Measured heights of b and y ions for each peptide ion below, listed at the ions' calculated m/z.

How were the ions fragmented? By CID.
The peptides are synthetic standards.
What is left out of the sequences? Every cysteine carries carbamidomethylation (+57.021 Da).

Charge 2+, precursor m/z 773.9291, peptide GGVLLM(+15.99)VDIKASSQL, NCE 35
260.160 <39> = y2; 327.203 <88> = b4; 347.193 <87> = y3;
431.237 <15> = y8^2+; 434.225 <57> = y4; 440.287 <112> = b5;
505.262 <73> = y5; 521.802 <28> = b10^2+; 554.289 <55> = y10^2+;
557.320 <96> = b11^2+; 587.322 <207> = b6; 600.836 <172> = b12^2+;
610.831 <56> = y11^2+; 633.357 <447> = y6; 644.352 <187> = b13^2+;
667.373 <112> = y12^2+; 686.391 <511> = b7; 708.382 <564> = b14^2+;
716.908 <103> = y13^2+; 745.418 <999> = y14^2+; 746.441 <542> = y7;
801.417 <124> = b8; 861.468 <334> = y8; 914.502 <498> = b9;
960.536 <218> = y9; 1042.597 <145> = b10; 1107.571 <277> = y10;
1113.634 <269> = b11; 1200.666 <393> = b12; 1220.656 <103> = y11;
1287.698 <185> = b13; 1333.740 <10> = y12; 1415.756 <7> = b14

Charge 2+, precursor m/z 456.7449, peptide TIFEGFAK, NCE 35
147.113 <2> = y1; 215.139 <262> = b2; 218.150 <3> = y2;
349.679 <19> = y6^2+; 362.207 <18> = b3; 365.218 <3> = y3;
406.221 <4> = y7^2+; 422.240 <20> = y4; 491.250 <11> = b4;
548.271 <1> = b5; 551.282 <32> = y5; 695.340 <2> = b6;
698.351 <999> = y6; 766.377 <5> = b7; 811.435 <4> = y7

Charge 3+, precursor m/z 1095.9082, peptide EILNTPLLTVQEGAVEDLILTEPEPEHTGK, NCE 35
305.182 <1> = y3; 356.218 <6> = b3; 399.193 <1> = y7^2+;
442.241 <7> = y4; 447.719 <5> = y8^2+; 470.261 <15> = b4;
512.241 <1> = y9^2+; 562.765 <2> = y10^2+; 571.283 <44> = y5;
571.309 <44> = b5; 619.307 <9> = y11^2+; 668.336 <30> = y6;
668.361 <30> = b6; 675.849 <3> = y12^2+; 732.391 <3> = y13^2+;
781.445 <20> = b7; 789.904 <9> = y14^2+; 797.379 <2> = y7;
854.425 <4> = y15^2+; 894.432 <124> = y8; 894.529 <124> = b8;
903.960 <18> = y16^2+; 967.989 <40> = y18^2+; 995.577 <9> = b9;
1023.474 <45> = y9; 1032.510 <72> = y19^2+; 1124.522 <46> = y10;
1146.074 <75> = y21^2+; 1196.598 <236> = y22^2+; 1222.704 <9> = b11;
1237.606 <50> = y11; 1253.140 <29> = y23^2+; 1309.682 <44> = y24^2+;
1350.690 <40> = y12; 1351.747 <18> = b12; 1358.208 <999> = y25^2+;
1408.732 <148> = y26^2+; 1408.768 <148> = b13; 1463.774 <13> = y13;
1465.753 <142> = y27^2+; 1479.805 <10> = b14; 1522.295 <31> = y28^2+;
1541.795 <3> = b28^2+; 1570.306 <6> = b29^2+; 1578.801 <2> = y14;
1578.837 <2> = y29^2+; 1578.874 <2> = b15; 1707.844 <6> = y15;
1707.916 <6> = b16; 1806.912 <3> = y16; 1822.943 <6> = b17;
1934.971 <2> = y18; 1936.027 <4> = b18

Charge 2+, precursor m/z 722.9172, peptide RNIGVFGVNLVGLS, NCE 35
219.134 <10> = y2; 271.151 <13> = b2; 276.155 <27> = y3;
375.224 <61> = y4; 384.235 <39> = b3; 422.245 <6> = b8^2+;
441.257 <18> = b4; 479.267 <31> = b9^2+; 488.308 <32> = y5;
535.809 <265> = b10^2+; 540.325 <223> = b5; 585.343 <176> = b11^2+;
602.351 <118> = y6; 613.854 <339> = b12^2+; 670.396 <999> = b13^2+;
687.394 <134> = b6; 701.419 <63> = y7; 744.415 <25> = b7;
758.441 <36> = y8; 843.484 <233> = b8; 905.509 <162> = y9;
957.526 <90> = b9; 1004.578 <13> = y10; 1061.599 <25> = y11;
1070.611 <195> = b10; 1169.679 <344> = b11; 1174.683 <20> = y12;
1226.700 <121> = b12; 1288.726 <1> = y13; 1339.784 <2> = b13

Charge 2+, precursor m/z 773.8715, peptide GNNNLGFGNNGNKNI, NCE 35
246.145 <91> = y2; 286.115 <52> = b3; 374.240 <95> = y3;
387.199 <23> = y7^2+; 400.158 <77> = b4; 488.283 <325> = y4;
489.244 <136> = y9^2+; 513.242 <395> = b5; 517.754 <27> = y10^2+;
545.304 <365> = y5; 570.263 <119> = b6; 574.296 <35> = y11^2+;
631.318 <123> = y12^2+; 651.303 <119> = b13^2+; 659.347 <260> = y6;
688.339 <174> = y13^2+; 708.324 <770> = b14^2+; 717.331 <866> = b7;
745.361 <87> = y14^2+; 830.411 <567> = y8; 888.396 <65> = b9;
977.480 <201> = y9; 1002.439 <114> = b10; 1034.501 <999> = y10;
1059.460 <41> = b11; 1147.585 <204> = y11; 1173.503 <75> = b12;
1261.628 <85> = y12; 1301.598 <172> = b13; 1375.671 <7> = y13;
1415.641 <11> = b14